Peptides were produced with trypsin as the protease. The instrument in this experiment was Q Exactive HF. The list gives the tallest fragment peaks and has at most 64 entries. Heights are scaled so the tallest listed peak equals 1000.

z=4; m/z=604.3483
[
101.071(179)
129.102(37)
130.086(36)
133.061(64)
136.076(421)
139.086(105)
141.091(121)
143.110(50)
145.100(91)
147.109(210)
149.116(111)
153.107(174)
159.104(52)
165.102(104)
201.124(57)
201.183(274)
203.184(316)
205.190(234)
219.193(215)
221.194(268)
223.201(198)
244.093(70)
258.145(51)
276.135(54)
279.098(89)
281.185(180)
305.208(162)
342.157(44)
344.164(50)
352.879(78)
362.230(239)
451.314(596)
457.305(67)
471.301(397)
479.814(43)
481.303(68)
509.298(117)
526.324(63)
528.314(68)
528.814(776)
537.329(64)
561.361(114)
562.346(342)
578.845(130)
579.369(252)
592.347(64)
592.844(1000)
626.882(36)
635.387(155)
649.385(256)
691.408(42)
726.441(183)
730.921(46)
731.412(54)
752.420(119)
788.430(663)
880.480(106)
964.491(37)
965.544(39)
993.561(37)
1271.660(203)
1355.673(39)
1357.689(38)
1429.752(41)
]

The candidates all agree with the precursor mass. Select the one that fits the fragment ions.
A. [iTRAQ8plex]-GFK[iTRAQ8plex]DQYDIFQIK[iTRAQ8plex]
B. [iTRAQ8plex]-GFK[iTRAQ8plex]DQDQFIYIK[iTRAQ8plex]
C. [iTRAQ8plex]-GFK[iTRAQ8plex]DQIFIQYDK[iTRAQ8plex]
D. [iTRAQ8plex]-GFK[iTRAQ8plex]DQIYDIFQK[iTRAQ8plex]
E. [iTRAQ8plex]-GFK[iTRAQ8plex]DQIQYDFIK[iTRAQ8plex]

D
Match counts for b and y ions: 7 for A, 6 for B, 7 for C, 11 for D and 7 for E.

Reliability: 0.99
Peak labels: 451.314 [y1 +K[iTRAQ8plex]]; 579.369 [y2 +Q]; 726.441 [y3 +F]; 362.230 [b1 +[iTRAQ8plex]-G]; 509.298 [b2 +F]; 471.301 [b3^2 +K[iTRAQ8plex]]; 528.814 [b4^2 +D]; 592.844 [b5^2 +Q]; 649.385 [b6^2 +I]; 730.921 [b7^2 +Y]; 788.430 [b8^2 +D]; 561.361 [y2-H2O]; 562.346 [y2-NH3]; 481.303 [a2]; 244.093 [int(DQ)]; 101.071 [Q immonium]; 136.076 [Y immonium]; 305.208 [tag ion]